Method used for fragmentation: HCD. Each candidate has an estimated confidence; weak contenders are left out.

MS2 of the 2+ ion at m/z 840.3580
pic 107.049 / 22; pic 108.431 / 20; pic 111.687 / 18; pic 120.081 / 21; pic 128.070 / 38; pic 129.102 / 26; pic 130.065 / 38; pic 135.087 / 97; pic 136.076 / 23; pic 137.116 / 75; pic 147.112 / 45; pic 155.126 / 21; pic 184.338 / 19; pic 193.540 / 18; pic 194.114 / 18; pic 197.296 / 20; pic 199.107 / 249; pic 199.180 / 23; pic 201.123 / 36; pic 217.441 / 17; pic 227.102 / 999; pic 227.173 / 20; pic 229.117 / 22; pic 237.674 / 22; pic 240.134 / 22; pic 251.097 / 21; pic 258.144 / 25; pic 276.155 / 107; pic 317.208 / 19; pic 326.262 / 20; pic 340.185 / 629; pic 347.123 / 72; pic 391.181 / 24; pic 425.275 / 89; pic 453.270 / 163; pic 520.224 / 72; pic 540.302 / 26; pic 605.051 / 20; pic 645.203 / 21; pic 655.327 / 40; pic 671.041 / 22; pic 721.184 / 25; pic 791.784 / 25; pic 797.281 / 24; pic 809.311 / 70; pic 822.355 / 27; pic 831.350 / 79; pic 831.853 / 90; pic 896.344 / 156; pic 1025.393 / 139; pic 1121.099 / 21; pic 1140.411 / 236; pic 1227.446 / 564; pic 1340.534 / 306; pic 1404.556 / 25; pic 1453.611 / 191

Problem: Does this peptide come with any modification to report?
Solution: Nope.

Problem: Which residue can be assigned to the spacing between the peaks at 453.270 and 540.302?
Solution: Gap: 87.032 | Match: serine (S) | Residue mass: 87.032

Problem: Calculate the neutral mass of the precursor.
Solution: 1678.701 Da, the result of (m/z minus 1.00728) times 2.

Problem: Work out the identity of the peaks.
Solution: {"227.102": "b2", "340.185": "b3", "1227.446": "y11", "1340.534": "y12", "199.107": "a2", "1140.411": "y10", "1453.611": "y13", "453.270": "b4", "896.344": "y8", "1025.393": "y9", "276.155": "y2", "831.853": "p-H2O^2 isotope", "425.275": "a4", "831.350": "p-H2O^2", "520.224": "y4", "809.311": "y7", "147.112": "y1", "655.327": "b6", "201.123": "int(LS)", "129.102": "y1-H2O", "540.302": "b5", "258.144": "y2-H2O", "1404.556": "b13", "391.181": "y3", "199.180": "int(IL-CO)", "227.173": "int(IL)"}

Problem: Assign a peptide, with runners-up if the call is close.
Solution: PEILSDESSSDEDEK - confident